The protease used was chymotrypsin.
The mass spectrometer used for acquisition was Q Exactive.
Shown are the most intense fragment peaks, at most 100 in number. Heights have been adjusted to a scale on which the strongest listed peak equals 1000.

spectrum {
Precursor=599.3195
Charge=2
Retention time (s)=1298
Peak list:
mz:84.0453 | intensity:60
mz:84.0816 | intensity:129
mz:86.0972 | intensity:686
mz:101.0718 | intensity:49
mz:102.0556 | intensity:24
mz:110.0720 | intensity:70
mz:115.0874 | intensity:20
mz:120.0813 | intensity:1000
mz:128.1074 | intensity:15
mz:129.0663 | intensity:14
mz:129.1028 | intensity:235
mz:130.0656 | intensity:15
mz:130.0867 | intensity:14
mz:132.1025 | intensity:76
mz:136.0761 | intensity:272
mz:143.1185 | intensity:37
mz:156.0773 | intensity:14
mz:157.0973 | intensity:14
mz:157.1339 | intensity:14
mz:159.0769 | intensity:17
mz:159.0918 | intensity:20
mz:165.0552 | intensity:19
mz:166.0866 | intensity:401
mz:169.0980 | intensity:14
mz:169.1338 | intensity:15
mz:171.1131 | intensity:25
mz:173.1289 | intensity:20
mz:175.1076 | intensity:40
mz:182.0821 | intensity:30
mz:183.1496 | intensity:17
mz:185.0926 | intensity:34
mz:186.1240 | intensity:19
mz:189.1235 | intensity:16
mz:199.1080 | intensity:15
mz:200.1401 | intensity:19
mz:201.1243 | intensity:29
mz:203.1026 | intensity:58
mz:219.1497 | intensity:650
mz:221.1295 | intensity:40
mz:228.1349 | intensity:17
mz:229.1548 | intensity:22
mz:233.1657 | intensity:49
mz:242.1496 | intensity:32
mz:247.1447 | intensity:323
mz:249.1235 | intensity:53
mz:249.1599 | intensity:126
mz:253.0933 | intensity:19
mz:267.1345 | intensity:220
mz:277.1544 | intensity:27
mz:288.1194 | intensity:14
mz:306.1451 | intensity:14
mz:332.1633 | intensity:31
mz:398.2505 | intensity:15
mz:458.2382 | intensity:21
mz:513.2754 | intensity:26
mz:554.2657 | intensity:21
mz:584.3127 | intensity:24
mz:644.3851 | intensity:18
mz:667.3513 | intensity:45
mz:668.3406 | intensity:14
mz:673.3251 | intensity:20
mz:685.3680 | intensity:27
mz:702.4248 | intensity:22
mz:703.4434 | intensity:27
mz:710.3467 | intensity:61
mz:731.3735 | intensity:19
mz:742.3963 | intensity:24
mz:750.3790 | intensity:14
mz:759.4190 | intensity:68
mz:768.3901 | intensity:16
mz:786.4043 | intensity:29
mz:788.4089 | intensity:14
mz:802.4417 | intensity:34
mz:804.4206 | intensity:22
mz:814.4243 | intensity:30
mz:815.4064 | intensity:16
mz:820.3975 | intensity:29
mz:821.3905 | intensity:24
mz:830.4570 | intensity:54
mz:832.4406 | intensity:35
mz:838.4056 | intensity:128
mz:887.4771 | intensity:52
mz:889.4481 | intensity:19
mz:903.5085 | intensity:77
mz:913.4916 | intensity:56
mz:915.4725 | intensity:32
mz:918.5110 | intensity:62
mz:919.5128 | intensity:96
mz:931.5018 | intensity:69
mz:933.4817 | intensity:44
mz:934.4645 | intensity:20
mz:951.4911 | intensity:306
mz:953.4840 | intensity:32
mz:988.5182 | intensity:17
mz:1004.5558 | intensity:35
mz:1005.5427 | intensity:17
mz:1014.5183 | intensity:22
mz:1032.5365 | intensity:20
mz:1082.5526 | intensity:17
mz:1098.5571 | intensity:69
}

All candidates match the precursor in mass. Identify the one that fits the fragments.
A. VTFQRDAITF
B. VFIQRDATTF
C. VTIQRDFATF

B, sequence VFIQRDATTF.

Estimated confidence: 99%
Fragment assignments:
y1 166.0866
y2 267.1345
y6 710.3467
y7 838.4056
y8 951.4911
y9 1098.5571
b2 247.1447
b5 644.3851
b6 759.4190
b7 830.4570
b8 931.5018
b9 1032.5365
y2-H2O 249.1235
y7-H2O 820.3975
y7-NH3 821.3905
y8-H2O 933.4817
y8-NH3 934.4645
b6-NH3 742.3963
b8-H2O 913.4916
a2 219.1497
a8 903.5085
a9 1004.5558
int(TT-CO) 175.1076
int(TT-H2O) 185.0926
int(TT) 203.1026
int(IQ) 242.1496
int(DAT) 288.1194
int(IQR) 398.2505
int(IQRD) 513.2754
Imm-Q-NH3 84.0453
Imm-L/I 86.0972
Imm-Q 101.0718
Imm-F 120.0813